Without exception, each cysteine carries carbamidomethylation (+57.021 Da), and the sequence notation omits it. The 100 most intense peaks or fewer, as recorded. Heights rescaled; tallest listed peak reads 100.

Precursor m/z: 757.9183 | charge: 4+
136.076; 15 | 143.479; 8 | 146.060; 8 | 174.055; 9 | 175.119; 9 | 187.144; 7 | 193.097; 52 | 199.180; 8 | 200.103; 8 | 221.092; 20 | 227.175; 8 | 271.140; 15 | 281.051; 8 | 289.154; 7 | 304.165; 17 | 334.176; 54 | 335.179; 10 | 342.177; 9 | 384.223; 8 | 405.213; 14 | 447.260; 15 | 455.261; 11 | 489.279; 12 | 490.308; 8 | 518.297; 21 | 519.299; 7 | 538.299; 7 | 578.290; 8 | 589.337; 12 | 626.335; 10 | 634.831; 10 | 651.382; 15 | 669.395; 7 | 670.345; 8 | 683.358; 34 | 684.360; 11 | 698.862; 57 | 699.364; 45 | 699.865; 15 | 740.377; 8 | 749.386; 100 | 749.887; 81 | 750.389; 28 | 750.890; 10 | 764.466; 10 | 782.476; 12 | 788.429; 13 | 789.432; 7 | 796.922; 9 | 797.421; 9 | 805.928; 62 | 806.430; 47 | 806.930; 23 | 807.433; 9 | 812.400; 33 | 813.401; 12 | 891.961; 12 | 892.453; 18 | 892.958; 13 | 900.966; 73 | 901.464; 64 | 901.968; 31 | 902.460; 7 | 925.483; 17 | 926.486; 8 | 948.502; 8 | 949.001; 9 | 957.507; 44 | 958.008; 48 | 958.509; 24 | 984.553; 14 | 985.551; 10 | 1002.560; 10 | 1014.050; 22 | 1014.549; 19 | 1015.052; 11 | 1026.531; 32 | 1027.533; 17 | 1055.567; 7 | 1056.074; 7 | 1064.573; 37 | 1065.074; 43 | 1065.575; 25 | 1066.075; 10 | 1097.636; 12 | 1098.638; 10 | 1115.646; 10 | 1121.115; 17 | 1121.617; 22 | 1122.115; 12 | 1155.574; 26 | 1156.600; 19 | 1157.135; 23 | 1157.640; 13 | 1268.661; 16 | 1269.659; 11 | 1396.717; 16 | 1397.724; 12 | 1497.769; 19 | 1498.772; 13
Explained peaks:
y1 175.12
y4 489.28
y5 626.34
y6 683.36
y7 812.40
y8 925.48
y9 1026.53
y10 1155.57
y10²⁺ 578.29
y11 1268.66
y11²⁺ 634.83
y12²⁺ 670.35
y13 1396.72
y13²⁺ 698.86
y14 1497.77
y14²⁺ 749.39
y15²⁺ 805.93
y16²⁺ 900.97
y17²⁺ 957.51
y18²⁺ 1014.05
y19²⁺ 1064.57
y20²⁺ 1121.12
b2 221.09
b3 334.18
b4 447.26
b5 518.30
b6 589.34
b8 788.43
b10 1002.56
b11 1115.65
y14-H2O²⁺ 740.38
y15-H2O²⁺ 796.92
y16-H2O²⁺ 891.96
y16-NH3²⁺ 892.45
y17-H2O²⁺ 948.50
y19-H2O²⁺ 1055.57
b10-H2O 984.55
b11-H2O 1097.64
a2 193.10
internal-IL-CO 199.18
internal-AQ 200.10
internal-IL 227.18
internal-AAQ 271.14
internal-LW(+3.99) 304.17
internal-AAQA 342.18
internal-LAAQ 384.22
internal-W(+3.99)LT 405.21
imm. Y 136.08
b3 M+1 335.18
b5 M+1 519.30
y6 M+1 684.36
y13²⁺ M+1 699.36
y13²⁺ M+2 699.87
y14²⁺ M+1 749.89
y14²⁺ M+2 750.39
y14²⁺ M+3 750.89
b8 M+1 789.43
y15-H2O²⁺ M+1 797.42
y15²⁺ M+1 806.43
y15²⁺ M+2 806.93
y15²⁺ M+3 807.43
y7 M+1 813.40
y16-NH3²⁺ M+1 892.96
y16²⁺ M+1 901.46
y16²⁺ M+2 901.97
y8 M+1 926.49
y17-H2O²⁺ M+1 949.00
y17²⁺ M+1 958.01
y17²⁺ M+2 958.51
b10-H2O M+1 985.55
y18²⁺ M+1 1014.55
y18²⁺ M+2 1015.05
y9 M+1 1027.53
y19-H2O²⁺ M+1 1056.07
y19²⁺ M+1 1065.07
y19²⁺ M+2 1065.58
y19²⁺ M+3 1066.08
b11-H2O M+1 1098.64
y20²⁺ M+1 1121.62
y20²⁺ M+2 1122.12
y11 M+1 1269.66
y13 M+1 1397.72
y14 M+1 1498.77
Top candidate: GYILAAQALTLLW(+3.99)LTGALETLEGHSNLR (90%)
Elemental formula: C137H222N36O41; Calculated mass: 3027.6393 Da; Error: +1.6 ppm; Backbone bonds with an ion: 23 of 27; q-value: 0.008; Organism: Caenorhabditis elegans; Residues the ladder does not order: G1-Y2, Q7-A8, S25-L27

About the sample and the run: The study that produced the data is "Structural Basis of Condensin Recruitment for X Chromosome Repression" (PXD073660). Derived from Caenorhabditis elegans. Experimental condition: treatment: BS3 cross-linking; dose: 0.5 mM BS3; extract: in-gel trypsin digest of cross-linked bands. Protein cleavage by trypsin. The peptides were measured on Orbitrap Ascend.